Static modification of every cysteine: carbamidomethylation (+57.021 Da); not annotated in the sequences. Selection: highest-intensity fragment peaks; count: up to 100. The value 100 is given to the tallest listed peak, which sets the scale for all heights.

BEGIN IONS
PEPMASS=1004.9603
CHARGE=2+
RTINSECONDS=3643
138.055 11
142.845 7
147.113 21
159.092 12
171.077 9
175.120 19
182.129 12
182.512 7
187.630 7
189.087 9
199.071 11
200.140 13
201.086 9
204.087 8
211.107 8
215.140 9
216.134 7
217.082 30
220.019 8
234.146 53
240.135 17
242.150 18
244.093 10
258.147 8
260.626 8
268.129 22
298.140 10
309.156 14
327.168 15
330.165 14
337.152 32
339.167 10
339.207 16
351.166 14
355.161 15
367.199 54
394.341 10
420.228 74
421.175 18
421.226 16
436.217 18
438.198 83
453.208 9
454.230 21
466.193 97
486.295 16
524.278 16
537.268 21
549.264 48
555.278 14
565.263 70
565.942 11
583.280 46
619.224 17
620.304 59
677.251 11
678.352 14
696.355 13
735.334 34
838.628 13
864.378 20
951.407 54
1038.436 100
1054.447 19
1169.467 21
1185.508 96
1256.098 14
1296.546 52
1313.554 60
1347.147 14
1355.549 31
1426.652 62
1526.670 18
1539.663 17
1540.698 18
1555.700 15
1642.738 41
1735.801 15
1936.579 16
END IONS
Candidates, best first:
1) N[Ammonia-loss]GLVSEIQFSSEDAEWSK - 70%
2) another sequence or form - 30%
Interpreted peaks: 147.11: y1, 159.09: imm. W, 189.09: SE-CO internal, 199.07: SE-H2O internal, 201.09: AE internal, 216.13: y2-H2O, 217.08: SE internal, 234.15: y2, 240.14: a3, 242.15: IQ internal, 268.13: b3, 330.17: SEI internal, 339.21: a4, 367.20: b4, 420.23: y3, 436.22: b5-H2O, 454.23: b5, 549.26: y4, 555.28: a6, 565.26: b6-H2O, 583.28: b6, 620.30: y5, 678.35: b7-H2O, 696.36: b7, 735.33: y6, 864.38: y7, 951.41: y8, 1038.44: y9, 1185.51: y10, 1296.55: y11-NH3, 1313.55: y11, 1426.65: y12, 1555.70: y13, 1642.74: y14

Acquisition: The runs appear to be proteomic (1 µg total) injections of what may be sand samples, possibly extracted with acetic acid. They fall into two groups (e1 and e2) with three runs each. Cleaved with trypsin. Dissociation method: HCD.